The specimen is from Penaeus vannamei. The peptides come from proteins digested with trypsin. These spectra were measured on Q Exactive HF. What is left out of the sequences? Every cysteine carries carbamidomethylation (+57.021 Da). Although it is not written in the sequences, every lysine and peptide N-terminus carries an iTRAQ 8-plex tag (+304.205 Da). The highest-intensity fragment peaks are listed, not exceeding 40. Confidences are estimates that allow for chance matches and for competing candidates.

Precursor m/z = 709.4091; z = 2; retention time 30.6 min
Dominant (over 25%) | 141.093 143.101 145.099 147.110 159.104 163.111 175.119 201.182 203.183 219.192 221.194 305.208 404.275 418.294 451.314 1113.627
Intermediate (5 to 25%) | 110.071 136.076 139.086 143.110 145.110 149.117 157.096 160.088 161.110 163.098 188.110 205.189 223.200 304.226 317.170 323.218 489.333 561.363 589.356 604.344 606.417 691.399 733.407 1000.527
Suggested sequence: LADEYAK (confidence 85%)
Modifications: only the fixed ones
Calculated mass: 1416.8074 Da
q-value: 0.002
Taxon: Penaeus vannamei
Precursor neutral mass: 1416.804 Da
Peak identities: y1 +K at 451.314, y6 at 1000.527, b1 +L at 418.294, b2 +A at 489.333, b4 +DE at 733.407, Imm-Y at 136.076